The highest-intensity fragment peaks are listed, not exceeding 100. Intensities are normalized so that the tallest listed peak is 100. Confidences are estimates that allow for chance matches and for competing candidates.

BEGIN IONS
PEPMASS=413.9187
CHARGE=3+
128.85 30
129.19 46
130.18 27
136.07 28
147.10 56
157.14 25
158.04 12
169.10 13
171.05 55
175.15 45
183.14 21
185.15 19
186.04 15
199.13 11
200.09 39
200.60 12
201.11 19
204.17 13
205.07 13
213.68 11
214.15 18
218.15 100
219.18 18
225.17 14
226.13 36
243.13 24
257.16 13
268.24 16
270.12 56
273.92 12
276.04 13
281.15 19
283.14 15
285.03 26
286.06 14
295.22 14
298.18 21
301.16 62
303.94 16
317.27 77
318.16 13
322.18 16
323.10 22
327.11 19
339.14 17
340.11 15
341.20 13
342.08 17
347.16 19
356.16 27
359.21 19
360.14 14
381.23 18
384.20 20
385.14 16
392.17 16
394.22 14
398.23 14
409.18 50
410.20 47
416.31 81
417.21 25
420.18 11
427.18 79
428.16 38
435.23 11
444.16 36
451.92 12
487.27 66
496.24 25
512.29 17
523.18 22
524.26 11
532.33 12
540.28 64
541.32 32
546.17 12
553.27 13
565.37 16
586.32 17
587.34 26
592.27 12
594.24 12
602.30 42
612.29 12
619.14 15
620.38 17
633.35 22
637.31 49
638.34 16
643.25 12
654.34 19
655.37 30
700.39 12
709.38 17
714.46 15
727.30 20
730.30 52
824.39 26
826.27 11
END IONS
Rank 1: KNPSLNVAVVAK, probability 0.99
PTMs: none | Elemental formula: C55H98N16O16 | Theoretical neutral mass: 1238.7347 Da | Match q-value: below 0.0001 | Organism: Trichodesmium erythraeum | Residues the ladder does not order: K1-N2, P3-S4
Fragment annotation: [(147.10, "y1"), (200.09, "y2-H2O"), (214.15, "b4^2"), (218.15, "y2"), (225.17, "b2-H2O"), (226.13, "b2-NH3"), (243.13, "b2"), (317.27, "y3"), (322.18, "b3-H2O"), (409.18, "b4-H2O"), (416.31, "y4"), (417.21, "y4 isotope"), (427.18, "b4"), (487.27, "y5"), (512.29, "a5 or b10^2"), (540.28, "b5"), (586.32, "y6"), (654.34, "b6"), (700.39, "y7"), (824.39, "b8")]

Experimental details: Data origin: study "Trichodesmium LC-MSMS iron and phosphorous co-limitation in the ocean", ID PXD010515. Sample: Trichodesmium erythraeum IMS101. Sample details: strain: IMS101. Cleaved with trypsin. Spectra from Orbitrap Fusion. Fragment masses are of low resolution, good to about 0.5 m/z.